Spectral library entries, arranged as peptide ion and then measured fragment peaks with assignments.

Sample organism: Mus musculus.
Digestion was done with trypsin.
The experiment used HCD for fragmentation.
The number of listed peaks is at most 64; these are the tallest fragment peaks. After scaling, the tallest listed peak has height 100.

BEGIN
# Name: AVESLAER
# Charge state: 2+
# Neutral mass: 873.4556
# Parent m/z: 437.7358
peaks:
129.102: 3
136.076: 1
143.118: 72 a2+
143.136: 2
158.092: 3 y1-NH3+
171.077: 2
171.098: 1
171.113: 18 b2+
173.093: 1 internal-AE-CO
173.128: 2 internal-SL-CO
173.440: 9
175.104: 2
175.119: 23 y1+
185.985: 1
192.015: 2
192.397: 1
192.999: 2
199.070: 3 internal-ES-H2O
201.086: 4 internal-AE
201.123: 5 internal-SL
210.025: 19
217.082: 3 internal-ES
226.019: 5
226.117: 2
229.118: 3 internal-VE
244.645: 2 y4++
266.150: 2
269.124: 4
272.161: 2 a3+
287.134: 6 y2-NH3+
294.145: 2
300.155: 1 b3+
304.165: 5 y2+
312.157: 8 internal-ESL-H2O
324.889: 1
330.165: 2 internal-ESL
340.162: 3
358.174: 9 y3-NH3+
371.608: 1
375.199: 21 y3+
387.920: 1
401.201: 1 internal-ESLA
427.058: 1
435.102: 1
471.258: 1 y4-NH3+
472.271: 1
488.284: 13 y4+
557.304: 2 y5-H2O+
558.286: 1 y5-NH3+
575.316: 55 y5+
586.371: 2
668.338: 2
686.348: 20 y6-H2O+
687.341: 10
704.358: 100 y6+
803.431: 2 y7+
END
Estimated probability: 99%

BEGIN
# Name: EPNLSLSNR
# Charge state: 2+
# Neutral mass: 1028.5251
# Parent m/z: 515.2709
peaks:
121.591: 7
129.103: 47
130.086: 10
131.809: 8
143.118: 9
157.133: 40
173.444: 54
175.119: 12 y1+
178.583: 9
185.129: 42
200.140: 15
206.389: 9
209.093: 15 b2-H2O+
228.133: 15
260.197: 25
289.160: 11 y2+
295.001: 10
323.136: 74 b3-H2O+
376.195: 21 y3+
436.221: 11 b4-H2O+
437.200: 11 b4-NH3+
452.739: 14
453.162: 13
488.200: 10
489.283: 21 y4+
490.286: 32
576.312: 100 y5+
619.331: 57
689.398: 21 y6+
730.357: 48
747.390: 53
803.434: 21 y7+
846.461: 57
904.465: 89
917.494: 42
END
Estimated probability: 99%